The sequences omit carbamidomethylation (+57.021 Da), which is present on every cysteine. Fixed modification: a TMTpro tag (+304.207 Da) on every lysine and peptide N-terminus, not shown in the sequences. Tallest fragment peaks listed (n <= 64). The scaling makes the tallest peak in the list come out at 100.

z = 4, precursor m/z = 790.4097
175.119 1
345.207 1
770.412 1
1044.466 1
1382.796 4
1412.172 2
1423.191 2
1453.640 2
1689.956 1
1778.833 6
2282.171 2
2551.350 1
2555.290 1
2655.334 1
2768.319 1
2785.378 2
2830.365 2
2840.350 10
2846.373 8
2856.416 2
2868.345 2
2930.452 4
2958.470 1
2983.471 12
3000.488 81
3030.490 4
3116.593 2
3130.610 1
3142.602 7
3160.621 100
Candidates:
1) AETGNTAKPARPPSESSSTASSSSSR [60%]
Measured neutral mass: 3157.610 Da
Labelled peaks:
* 175.119 = y1
* 1453.640 = y15

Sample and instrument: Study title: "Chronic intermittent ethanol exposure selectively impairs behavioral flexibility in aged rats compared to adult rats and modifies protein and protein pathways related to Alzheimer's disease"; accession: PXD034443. organism=Rattus norvegicus. Sample details: material: hippocampus; time: aged (70 weeks old at start); tmt mix: ethanol gavage and water gavage rats; fraction: 23. Digestion of the proteins employed trypsin. Tandem mass spectra were obtained on Q Exactive HF.